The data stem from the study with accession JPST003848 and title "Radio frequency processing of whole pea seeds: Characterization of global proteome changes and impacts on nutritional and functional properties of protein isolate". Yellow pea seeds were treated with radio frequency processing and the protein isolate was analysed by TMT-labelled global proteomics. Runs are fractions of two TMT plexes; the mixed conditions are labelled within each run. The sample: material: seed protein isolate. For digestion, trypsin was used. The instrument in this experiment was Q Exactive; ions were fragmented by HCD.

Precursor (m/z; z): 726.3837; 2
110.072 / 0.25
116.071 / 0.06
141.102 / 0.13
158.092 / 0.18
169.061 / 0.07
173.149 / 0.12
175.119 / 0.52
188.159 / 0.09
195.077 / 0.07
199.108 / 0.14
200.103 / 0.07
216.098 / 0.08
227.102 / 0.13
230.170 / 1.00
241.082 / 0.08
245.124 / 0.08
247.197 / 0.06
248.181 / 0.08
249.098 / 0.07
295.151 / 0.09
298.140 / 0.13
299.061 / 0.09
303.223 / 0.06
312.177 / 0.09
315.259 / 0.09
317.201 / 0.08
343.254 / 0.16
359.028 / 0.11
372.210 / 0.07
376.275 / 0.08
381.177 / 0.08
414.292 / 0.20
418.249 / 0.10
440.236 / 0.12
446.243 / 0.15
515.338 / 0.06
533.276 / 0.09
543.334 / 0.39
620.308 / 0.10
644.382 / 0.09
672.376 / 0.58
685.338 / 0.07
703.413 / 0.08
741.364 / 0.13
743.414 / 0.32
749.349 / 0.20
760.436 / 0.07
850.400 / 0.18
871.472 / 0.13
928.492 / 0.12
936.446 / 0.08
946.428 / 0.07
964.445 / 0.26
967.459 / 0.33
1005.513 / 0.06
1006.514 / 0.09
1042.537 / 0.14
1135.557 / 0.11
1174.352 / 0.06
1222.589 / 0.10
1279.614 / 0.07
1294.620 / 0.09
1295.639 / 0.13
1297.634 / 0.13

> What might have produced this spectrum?
[+229.1629]-SESSETNIISR
Confidence in the match: confident

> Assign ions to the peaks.
tag ion 230.170 | y1 175.119 | b7 964.445 | b5 749.349 | y1-NH3 158.092 | b6 850.400 | b2 446.243 | y10 1135.557 | b4 620.308 | a2 418.249 | b3 533.276 | y9 1006.514 | y6 703.413 | y2-NH3 245.124 | a7 936.446 | b1 317.201 | b7-H2O 946.428

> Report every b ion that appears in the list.
b1, b2, b3, b4, b5, b6 and b7.

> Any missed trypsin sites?
No missed sites.

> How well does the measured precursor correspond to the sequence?
With a calculated m/z of 726.3806, the error comes to +4.3 ppm.